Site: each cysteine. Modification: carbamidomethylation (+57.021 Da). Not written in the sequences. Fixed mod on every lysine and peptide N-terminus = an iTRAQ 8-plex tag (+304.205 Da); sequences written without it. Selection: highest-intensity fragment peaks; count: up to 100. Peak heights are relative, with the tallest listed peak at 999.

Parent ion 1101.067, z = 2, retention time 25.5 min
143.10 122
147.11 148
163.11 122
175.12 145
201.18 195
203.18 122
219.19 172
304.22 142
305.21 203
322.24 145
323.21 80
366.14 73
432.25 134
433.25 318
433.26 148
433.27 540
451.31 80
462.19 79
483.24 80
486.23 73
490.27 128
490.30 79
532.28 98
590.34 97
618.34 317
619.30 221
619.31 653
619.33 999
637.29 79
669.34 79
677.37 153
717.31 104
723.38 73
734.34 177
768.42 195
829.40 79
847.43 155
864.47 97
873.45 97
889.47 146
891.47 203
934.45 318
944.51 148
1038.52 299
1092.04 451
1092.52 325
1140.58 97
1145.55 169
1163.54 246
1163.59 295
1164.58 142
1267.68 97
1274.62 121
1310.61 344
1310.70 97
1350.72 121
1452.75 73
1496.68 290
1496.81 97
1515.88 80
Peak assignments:
175.12  y1 +R
532.28  y5
619.31  y6 +S
734.34  y7 +D
847.43  y8 +L
934.45  y9 +S
1163.54  y11 +TQ
1310.61  y12 +F
1496.68  y13 +W
433.27  b1 +Q
490.30  b2 +G
618.34  b3 +Q
891.47  b5 +SW
1038.52  b6 +F
717.31  y7-NH3
829.40  y8-H2O
1145.55  y11-H2O
873.45  b5-H2O
590.34  a3
1092.04  parent-H2O(2+)
1092.52  parent-NH3(2+)
What it could be:
  QGQSWFTQSLDSTGQAR | 99%
Modifications: only the fixed ones; Formula: C87[13C]7H145N28[15N]O32; Backbone bonds with an ion: 12 of 16; Precursor neutral mass: 2200.119 Da

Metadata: Sample from Arachis hypogaea. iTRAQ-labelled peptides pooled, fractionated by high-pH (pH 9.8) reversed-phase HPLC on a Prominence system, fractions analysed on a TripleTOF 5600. The digesting enzyme was trypsin. Recorded on TripleTOF 5600.